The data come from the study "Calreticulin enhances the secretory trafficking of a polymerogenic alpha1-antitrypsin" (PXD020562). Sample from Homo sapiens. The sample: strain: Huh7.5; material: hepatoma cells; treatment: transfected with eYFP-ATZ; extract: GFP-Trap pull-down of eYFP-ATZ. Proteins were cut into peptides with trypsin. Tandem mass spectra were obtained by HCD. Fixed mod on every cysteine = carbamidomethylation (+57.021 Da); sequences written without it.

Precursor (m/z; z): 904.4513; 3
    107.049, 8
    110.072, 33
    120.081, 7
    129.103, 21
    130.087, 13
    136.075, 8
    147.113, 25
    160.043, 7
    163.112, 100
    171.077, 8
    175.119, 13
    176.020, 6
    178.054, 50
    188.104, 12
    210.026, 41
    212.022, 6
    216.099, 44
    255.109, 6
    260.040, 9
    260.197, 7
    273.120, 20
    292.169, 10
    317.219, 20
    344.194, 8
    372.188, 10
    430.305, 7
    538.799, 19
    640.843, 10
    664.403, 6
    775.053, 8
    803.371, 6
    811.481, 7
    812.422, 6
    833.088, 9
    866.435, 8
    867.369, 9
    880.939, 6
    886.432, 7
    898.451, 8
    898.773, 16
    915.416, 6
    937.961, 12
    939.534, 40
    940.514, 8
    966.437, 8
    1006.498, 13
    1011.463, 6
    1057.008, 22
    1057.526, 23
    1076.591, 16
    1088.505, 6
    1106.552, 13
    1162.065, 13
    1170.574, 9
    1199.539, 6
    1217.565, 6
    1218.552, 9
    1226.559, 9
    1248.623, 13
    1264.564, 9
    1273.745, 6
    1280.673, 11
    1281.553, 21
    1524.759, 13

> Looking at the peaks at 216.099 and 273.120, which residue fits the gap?
The match is glycine (G): gap 57.021, residue mass 57.021.

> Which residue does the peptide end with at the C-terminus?
That is lysine (K).

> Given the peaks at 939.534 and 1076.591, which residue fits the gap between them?
The spacing of 137.057 matches histidine (H), whose residue mass is 137.059.

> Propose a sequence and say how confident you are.
NTGVQVTHNHVEDGFHGAFSFLGLK (confidence 99%)

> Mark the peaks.
imm H: 110.072
imm F: 120.081
y1-H2O+: 129.103
y1-NH3+: 130.087
y1+: 147.113
a2+: 188.104
b2+: 216.099
b3-H2O+: 255.109
y2+: 260.197
b3+: 273.120
y3+: 317.219
a4+: 344.194
b4+: 372.188
y4+: 430.305
y10++: 538.799
y12++: 640.843
y6+: 664.403
y7+: 811.481
y15++: 812.422
y24+++: 866.435
y16++: 880.939
p-H2O+++: 898.451
p-NH3+++: 898.773
b17++: 915.416
y17++: 937.961
y9+: 939.534
y18++: 1006.498
y19++: 1057.008
y10+: 1076.591
b10+: 1088.505
y20++: 1106.552
y21-NH3++: 1162.065
y21++: 1170.574
b23-H2O++: 1217.565
b23++: 1226.559
y23++: 1248.623
y12+: 1280.673
y14+: 1524.759